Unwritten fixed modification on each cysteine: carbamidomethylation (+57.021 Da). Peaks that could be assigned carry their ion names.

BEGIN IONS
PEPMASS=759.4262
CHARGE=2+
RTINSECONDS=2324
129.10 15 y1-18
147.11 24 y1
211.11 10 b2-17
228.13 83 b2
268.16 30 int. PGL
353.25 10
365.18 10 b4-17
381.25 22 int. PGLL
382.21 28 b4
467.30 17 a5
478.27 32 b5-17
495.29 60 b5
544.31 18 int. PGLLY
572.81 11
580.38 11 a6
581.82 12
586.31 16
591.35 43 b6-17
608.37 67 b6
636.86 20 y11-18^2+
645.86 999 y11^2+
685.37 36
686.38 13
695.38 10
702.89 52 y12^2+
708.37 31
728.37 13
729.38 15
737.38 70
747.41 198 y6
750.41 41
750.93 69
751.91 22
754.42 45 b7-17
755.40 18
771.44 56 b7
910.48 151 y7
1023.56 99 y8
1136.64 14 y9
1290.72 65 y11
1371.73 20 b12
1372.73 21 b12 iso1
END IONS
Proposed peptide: LNPGLLYPARFEK, probability 99%
Modifications: none; Molecular formula: C72H112N18O18; Precursor error: -1.5 ppm; Bond coverage: 7 of 12; Neutral mass: 1516.838 Da

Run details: Recorded for this sample: run type: standard. MS/MS fragmentation: HCD. The sample consists of synthetic peptides.